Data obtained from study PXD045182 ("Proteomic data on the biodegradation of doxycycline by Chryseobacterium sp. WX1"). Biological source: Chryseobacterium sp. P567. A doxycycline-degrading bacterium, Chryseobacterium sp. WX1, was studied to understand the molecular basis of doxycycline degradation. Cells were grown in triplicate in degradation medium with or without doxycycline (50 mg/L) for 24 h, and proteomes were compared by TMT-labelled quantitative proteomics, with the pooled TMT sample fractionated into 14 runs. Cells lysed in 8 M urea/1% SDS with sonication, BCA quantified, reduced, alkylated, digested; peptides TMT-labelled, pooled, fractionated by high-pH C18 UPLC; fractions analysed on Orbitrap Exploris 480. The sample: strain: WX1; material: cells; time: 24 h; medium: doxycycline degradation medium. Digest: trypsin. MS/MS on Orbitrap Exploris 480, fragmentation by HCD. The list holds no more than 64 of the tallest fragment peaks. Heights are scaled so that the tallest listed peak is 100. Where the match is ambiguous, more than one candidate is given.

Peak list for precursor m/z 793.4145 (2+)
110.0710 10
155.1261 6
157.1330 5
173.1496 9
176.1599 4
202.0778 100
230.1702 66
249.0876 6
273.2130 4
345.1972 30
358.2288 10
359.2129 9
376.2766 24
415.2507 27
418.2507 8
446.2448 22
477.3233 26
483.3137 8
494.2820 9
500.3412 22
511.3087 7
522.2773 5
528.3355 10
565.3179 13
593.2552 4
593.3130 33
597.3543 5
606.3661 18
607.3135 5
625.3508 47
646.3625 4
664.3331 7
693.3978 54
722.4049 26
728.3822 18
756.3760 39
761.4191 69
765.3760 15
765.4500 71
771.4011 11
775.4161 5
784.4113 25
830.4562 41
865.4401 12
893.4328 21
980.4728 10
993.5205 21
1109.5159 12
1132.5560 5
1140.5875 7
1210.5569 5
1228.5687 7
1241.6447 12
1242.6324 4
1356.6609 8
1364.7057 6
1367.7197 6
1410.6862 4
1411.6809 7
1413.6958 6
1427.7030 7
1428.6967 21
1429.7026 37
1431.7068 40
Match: [TMT6plex]-DTFYHSETK[TMT6plex]
Chance of being right: 99%
Not ruled out: none in contention
Formula: C66[13C]8H110N14[15N]2O22
Precursor error: -2.8 ppm
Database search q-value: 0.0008
Observed mass: 1584.814 Da
Order taken from the database: none
Fragment assignments: y(1) 376.2766 | y(2) 477.3233 | y(3) 606.3661 | y(4) 693.3978 | y(5) 830.4562 | y(6) 993.5205 | y(7) 1140.5875 | y(8) 1241.6447 | b(1) 345.1972 | b(2) 446.2448 | b(3) 593.3130 | b(4) 756.3760 | b(5) 893.4328 | b(6) 980.4728 | b(7) 1109.5159 | b(8) 1210.5569 | a(2) 418.2507 | a(3) 565.3179 | a(4) 728.3822 | a(5) 865.4401 | precursor-H2O 2+ 784.4113 | Imm-H 110.0710 | tag ion 230.1702